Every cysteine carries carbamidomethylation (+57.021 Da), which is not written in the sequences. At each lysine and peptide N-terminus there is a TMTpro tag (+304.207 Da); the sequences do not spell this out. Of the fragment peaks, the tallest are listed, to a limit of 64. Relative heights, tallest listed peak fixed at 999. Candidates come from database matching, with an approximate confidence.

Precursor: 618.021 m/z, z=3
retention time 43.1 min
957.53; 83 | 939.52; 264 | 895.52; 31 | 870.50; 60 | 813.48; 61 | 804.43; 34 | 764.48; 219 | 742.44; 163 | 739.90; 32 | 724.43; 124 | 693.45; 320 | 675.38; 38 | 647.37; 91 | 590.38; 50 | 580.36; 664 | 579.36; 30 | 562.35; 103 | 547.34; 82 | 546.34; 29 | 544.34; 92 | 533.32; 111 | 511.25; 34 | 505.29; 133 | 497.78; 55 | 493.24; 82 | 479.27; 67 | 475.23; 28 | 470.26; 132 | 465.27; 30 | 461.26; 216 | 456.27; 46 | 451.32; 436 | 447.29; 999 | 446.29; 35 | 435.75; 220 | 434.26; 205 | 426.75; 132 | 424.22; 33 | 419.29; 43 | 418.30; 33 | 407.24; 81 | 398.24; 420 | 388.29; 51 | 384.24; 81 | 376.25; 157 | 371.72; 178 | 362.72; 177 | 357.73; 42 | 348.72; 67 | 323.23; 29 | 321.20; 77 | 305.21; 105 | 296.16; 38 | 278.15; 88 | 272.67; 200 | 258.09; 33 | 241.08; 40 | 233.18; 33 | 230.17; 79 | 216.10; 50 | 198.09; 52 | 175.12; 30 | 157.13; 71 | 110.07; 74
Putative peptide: AAPPTAGSMAIEK
Estimated probability: 0.99
Cleavages seen: 11 of 12 | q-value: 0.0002
Fragment assignments:
957.53; 83 <b_8> | 939.52; 264 <b_8-H2O> | 895.52; 31 <y_5> | 870.50; 60 <b_7> | 813.48; 61 <b_6> | 804.43; 34 <unknown> | 764.48; 219 <y_4> | 742.44; 163 <b_5> | 739.90; 32 <unknown> | 724.43; 124 <b_5-H2O> | 693.45; 320 <y_3> | 675.38; 38 <unknown> | 647.37; 91 <unknown> | 590.38; 50 <unknown> | 580.36; 664 <y_2> | 579.36; 30 <unknown> | 562.35; 103 <y_2-H2O> | 547.34; 82 <unknown> | 546.34; 29 <unknown> | 544.34; 92 <b_3> | 533.32; 111 <unknown> | 511.25; 34 <internal PPTAGS> | 505.29; 133 <unknown> | 497.78; 55 <unknown> | 493.24; 82 <unknown> | 479.27; 67 <unknown> | 475.23; 28 <unknown> | 470.26; 132 <unknown> | 465.27; 30 <unknown> | 461.26; 216 <unknown> | 456.27; 46 <unknown> | 451.32; 436 <y_1> | 447.29; 999 <b_2> | 446.29; 35 <unknown> | 435.75; 220 <unknown> | 434.26; 205 <unknown> | 426.75; 132 <unknown> | 424.22; 33 <internal PPTAG> | 419.29; 43 <a_2> | 418.30; 33 <unknown> | 407.24; 81 <unknown> | 398.24; 420 <unknown> | 388.29; 51 <unknown> | 384.24; 81 <unknown> | 376.25; 157 <b_1> | 371.72; 178 <unknown> | 362.72; 177 <unknown> | 357.73; 42 <unknown> | 348.72; 67 <unknown> | 323.23; 29 <unknown> | 321.20; 77 <unknown> | 305.21; 105 <cleaved tag> | 296.16; 38 <internal PPT> | 278.15; 88 <internal PPT-H2O> | 272.67; 200 <unknown> | 258.09; 33 <unknown> | 241.08; 40 <unknown> | 233.18; 33 <unknown> | 230.17; 79 <unknown> | 216.10; 50 <internal AGS> | 198.09; 52 <internal AGS-H2O> | 175.12; 30 <unknown> | 157.13; 71 <unknown> | 110.07; 74 <unknown>

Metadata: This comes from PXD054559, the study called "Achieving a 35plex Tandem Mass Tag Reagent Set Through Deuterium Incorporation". Derived from Homo sapiens. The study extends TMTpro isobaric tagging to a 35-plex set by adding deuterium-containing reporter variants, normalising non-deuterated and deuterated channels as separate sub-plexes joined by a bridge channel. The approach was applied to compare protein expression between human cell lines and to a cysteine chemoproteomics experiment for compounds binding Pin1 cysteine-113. Sample conditions: material: cells. The digestion used trypsin. Fragmentation used: HCD.